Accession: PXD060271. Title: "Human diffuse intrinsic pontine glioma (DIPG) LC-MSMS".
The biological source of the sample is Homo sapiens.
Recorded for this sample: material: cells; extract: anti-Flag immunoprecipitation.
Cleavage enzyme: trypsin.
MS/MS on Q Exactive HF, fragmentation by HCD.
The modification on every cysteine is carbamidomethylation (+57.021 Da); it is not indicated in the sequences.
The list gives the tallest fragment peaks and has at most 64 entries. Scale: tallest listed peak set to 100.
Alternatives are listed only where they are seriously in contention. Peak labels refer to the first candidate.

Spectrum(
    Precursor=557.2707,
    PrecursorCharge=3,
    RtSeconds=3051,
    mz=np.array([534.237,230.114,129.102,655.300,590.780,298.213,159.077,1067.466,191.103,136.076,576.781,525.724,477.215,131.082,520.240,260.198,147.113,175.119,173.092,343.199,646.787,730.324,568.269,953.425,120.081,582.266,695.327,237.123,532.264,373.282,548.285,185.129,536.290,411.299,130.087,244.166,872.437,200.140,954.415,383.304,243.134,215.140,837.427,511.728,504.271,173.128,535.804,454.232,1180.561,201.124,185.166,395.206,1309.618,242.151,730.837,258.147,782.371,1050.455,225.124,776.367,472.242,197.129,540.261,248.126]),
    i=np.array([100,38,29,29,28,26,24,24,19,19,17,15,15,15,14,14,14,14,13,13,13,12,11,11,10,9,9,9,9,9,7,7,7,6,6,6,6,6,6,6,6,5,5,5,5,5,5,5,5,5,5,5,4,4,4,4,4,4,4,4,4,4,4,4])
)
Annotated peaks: 191.103 (y2+) | 248.126 (y3+) | 159.077 (b2+) | 258.147 (b3+) | 395.206 (b4+) | 532.264 (b5+) | 695.327 (b6+) | 953.425 (b9+) | 477.215 (b9++) | 1067.466 (b10+) | 534.237 (b10++) | 1180.561 (b11+) | 590.780 (b11++) | 655.300 (b12++) | 173.092 (y2-H2O+) | 230.114 (y3-H2O+) | 343.199 (y4-H2O+) | 472.242 (y5-H2O+) | 776.367 (y15-NH3++) | 525.724 (b10-NH3++) | 582.266 (b11-NH3++) | 646.787 (b12-NH3++) | 131.082 (a2+) | 504.271 (a5+) | 215.140 (int(IE-CO)) | 225.124 (int(IE-H2O)) | 243.134 (int(IE)) | 136.076 (Y immonium)
Best match: TGVHHYSGNNIELGTA (0.99)
Mods: none
Chemical formula: C71H108N22O25
Precursor mass error: +2.8 ppm
Share of listed intensity explained: 60%
Cleavages seen: 11 of 15
Protein's organism: Homo sapiens
Measured neutral mass: 1668.790 Da
Specificity: one end was not made by the enzyme